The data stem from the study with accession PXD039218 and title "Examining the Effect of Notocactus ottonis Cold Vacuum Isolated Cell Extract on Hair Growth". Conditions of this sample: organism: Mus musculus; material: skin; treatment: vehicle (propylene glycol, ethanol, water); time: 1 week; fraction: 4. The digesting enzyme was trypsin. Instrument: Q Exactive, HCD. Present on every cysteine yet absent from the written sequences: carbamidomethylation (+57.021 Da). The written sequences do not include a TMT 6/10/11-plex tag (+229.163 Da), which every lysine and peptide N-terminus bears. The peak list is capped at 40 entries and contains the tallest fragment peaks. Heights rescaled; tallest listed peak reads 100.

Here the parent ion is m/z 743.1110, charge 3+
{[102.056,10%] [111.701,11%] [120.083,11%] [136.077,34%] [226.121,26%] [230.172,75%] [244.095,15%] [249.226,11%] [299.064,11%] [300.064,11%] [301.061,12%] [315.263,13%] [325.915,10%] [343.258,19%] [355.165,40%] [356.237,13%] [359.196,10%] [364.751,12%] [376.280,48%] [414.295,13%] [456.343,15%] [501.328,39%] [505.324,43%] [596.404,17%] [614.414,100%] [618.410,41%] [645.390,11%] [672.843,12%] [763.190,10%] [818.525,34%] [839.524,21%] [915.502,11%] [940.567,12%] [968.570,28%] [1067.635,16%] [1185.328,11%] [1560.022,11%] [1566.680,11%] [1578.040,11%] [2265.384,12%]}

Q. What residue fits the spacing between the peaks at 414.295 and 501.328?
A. With a residue mass of 87.032, serine (S) matches the gap of 87.033.

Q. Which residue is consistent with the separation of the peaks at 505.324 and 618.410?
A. The gap comes to 113.086. The residue that fits is leucine or isoleucine (L/I), residue mass 113.084.

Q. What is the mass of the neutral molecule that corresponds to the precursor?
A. 2226.311 Da [(m/z − 1.00728) × 3].

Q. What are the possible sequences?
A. IASLPQEVQDVSLLEK, probability 99%

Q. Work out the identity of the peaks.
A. 376.280 = y1, 505.324 = y2, 618.410 = y3, 818.525 = y5, 343.258 = b1, 414.295 = b2, 501.328 = b3, 614.414 = b4, 839.524 = b6, 968.570 = b7, 1067.635 = b8, 596.404 = b4-H2O, 315.263 = a1, 226.121 = internal-PQ, 244.095 = internal-QD, 355.165 = internal-PQE, 102.056 = imm. E, 230.172 = whole tag